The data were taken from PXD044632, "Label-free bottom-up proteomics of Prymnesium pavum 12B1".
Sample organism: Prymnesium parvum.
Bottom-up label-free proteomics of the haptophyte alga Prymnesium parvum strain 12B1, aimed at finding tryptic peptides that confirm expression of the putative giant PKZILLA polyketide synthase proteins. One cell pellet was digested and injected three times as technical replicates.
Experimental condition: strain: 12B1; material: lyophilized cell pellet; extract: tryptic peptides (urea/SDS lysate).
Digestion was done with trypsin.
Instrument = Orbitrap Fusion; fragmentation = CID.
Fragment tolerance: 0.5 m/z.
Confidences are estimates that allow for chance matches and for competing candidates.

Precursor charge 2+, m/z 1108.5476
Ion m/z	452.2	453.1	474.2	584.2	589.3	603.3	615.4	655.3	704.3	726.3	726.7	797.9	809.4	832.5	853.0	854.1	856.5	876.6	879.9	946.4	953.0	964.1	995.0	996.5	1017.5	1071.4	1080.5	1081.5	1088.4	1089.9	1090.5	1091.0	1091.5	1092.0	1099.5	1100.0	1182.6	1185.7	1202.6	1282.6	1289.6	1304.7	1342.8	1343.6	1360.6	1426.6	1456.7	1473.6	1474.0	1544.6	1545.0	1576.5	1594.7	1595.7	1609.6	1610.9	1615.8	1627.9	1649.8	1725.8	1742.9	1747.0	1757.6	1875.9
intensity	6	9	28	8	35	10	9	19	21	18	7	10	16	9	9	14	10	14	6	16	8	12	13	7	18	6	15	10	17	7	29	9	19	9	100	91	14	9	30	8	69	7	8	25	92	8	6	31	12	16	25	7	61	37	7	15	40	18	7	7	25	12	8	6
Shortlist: {"QVLEMAALASNAANKDDAIDR": 0.99}
Modifications: none
Monoisotopic mass: 2215.0903 Da
Precursor error: -4.4 ppm
Bonds covered: 16 of 20
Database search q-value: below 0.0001
Protein match: Plasma membrane ATPase (AB1Y20_014485, A0AB34IDV0)
Position in protein: 346-366
Neutral mass: 2215.081 Da
Order not shown by the fragments: Q1-V2, A18-I19, D20-R21
Annotated peaks: 474.2 is y4+, 589.3 is y5+, 704.3 is y6+, 832.5 is y7+, 946.4 is y8+, 1017.5 is y9+, 1088.4 is y10+, 1202.6 is y11+, 1289.6 is y12+, 1360.6 is y13+, 1473.6 is y14+, 1615.8 is y16+, 1747.0 is y17+, 1875.9 is y18+, 995.0 is y19++, 856.5 is b8+, 1627.9 is b16+, 1742.9 is b17+, 964.1 is b19++, 1071.4 is y10-NH3+, 1342.8 is y13-H2O+, 1343.6 is y13-NH3+, 1456.7 is y14-NH3+, 452.2 is b4-H2O+, 453.1 is b4-NH3+, 584.2 is b5-NH3+, 655.3 is b6-NH3+, 726.3 is b7-NH3+, 996.5 is b10-H2O+, 1182.6 is b12-NH3+, 1725.8 is b17-NH3+, 1099.5 is precursor-H2O++